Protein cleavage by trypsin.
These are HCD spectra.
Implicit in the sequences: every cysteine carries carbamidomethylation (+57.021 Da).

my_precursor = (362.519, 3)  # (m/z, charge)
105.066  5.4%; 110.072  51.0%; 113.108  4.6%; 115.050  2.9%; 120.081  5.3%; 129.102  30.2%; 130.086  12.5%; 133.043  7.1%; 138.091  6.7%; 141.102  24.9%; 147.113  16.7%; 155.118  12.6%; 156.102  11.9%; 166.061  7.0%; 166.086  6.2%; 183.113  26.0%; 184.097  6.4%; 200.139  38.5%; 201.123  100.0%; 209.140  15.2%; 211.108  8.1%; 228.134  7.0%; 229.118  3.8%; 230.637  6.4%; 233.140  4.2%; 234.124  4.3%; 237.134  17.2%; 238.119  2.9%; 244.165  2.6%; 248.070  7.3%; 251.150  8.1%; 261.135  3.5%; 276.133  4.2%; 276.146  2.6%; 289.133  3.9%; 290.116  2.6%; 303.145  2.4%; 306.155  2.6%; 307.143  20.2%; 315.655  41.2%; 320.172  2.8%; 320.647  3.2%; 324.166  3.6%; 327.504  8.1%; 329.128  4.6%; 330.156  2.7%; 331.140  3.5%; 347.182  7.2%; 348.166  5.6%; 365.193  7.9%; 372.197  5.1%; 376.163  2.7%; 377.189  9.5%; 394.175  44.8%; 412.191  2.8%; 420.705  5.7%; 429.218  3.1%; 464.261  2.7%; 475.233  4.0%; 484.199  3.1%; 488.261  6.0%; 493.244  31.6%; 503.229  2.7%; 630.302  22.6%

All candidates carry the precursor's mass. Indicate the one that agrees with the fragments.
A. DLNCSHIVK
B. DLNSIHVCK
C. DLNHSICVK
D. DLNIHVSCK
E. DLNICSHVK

The answer is D. b and y ions matched in the spectrum: 4 for A, 5 for B, 4 for C, 9 for D and 6 for E.

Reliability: 99%
Fragment annotation: {"110.072": "imm H", "129.102": "y1-H2O", "130.086": "y1-NH3", "133.043": "imm C(cam)", "147.113": "y1", "200.139": "LN-CO internal", "201.123": "a2", "209.140": "HV-CO internal", "211.108": "b2-H2O", "228.134": "LN internal", "229.118": "b2", "237.134": "HV internal", "238.119": "y4-H2O++", "248.070": "SC internal", "251.150": "IH internal", "289.133": "y2-H2O", "290.116": "y2-NH3", "306.155": "HVS-H2O internal", "307.143": "y2", "315.655": "y5++", "324.166": "HVS internal", "365.193": "NIH internal", "372.197": "y6++", "376.163": "y3-H2O", "394.175": "y3", "420.705": "y7-NH3++", "429.218": "y7++", "464.261": "NIHV internal", "475.233": "y4-H2O", "484.199": "HVSC internal", "493.244": "y4", "630.302": "y5"}